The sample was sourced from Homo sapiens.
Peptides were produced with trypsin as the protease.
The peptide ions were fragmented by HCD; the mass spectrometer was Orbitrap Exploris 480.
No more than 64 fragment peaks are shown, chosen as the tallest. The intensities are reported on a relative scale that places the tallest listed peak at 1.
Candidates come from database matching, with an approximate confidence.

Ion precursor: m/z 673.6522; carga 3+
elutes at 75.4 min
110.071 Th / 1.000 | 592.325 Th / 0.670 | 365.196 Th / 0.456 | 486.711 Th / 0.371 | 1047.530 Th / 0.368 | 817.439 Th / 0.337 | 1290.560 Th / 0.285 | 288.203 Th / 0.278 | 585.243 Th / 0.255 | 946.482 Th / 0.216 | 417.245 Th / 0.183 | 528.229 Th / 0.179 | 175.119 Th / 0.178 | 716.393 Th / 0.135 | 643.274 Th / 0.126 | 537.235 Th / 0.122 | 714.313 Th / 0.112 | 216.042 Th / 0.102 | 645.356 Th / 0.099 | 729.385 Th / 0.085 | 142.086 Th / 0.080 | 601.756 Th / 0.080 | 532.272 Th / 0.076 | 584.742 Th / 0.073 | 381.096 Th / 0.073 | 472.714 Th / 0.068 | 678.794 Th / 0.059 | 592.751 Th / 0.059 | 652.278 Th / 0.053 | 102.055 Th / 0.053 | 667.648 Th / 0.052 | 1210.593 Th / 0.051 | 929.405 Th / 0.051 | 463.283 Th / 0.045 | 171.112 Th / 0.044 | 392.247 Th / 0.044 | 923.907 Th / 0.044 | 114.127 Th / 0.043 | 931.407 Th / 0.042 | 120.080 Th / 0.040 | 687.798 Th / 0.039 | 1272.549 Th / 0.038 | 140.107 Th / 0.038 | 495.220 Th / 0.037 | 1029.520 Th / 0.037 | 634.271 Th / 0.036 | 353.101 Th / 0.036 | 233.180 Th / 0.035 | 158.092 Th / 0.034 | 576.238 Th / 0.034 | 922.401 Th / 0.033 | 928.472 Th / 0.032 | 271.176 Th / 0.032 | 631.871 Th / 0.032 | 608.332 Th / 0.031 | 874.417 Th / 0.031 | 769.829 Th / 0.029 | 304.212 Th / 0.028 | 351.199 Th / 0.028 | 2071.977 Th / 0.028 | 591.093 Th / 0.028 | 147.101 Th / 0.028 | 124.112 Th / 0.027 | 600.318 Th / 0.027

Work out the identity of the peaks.
  175.119 y1
  288.203 y2
  417.245 y3
  532.272 y4
  645.356 y5
  716.393 y6
  817.439 y7
  946.482 y8
  1047.530 y9
  1290.560 y10
  714.313 y11²⁺
  392.247 b1
  463.283 b2
  592.325 b3
  729.385 b4
  365.196 b4²⁺
  486.711 b5²⁺
  537.235 b6²⁺
  601.756 b7²⁺
  652.278 b8²⁺
  687.798 b9²⁺
  158.092 y1-NH3
  271.176 y2-NH3
  928.472 y8-H2O
  1029.520 y9-H2O
  1272.549 y10-H2O
  769.829 y12-H2O²⁺
  528.229 b6-H2O²⁺
  592.751 b7-H2O²⁺
  643.274 b8-H2O²⁺
  678.794 b9-H2O²⁺
  667.648 precursor-H2O³⁺
  353.101 int. HY(ph)-CO
  381.096 int. HY(ph)
  102.055 immonium E
  110.071 immonium H
  216.042 immonium Y(ph)

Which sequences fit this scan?
(tmtpro)-SAEHY(ph)TETALDEIR
Probability correct: 99%

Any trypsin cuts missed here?
No.

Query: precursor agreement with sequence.
With a calculated m/z of 673.6512, the error comes to +1.4 ppm.

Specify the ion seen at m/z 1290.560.
The m/z 1290.560 peak is y10, meaning the last 10 residues (YTETALDEIR), charge 1+.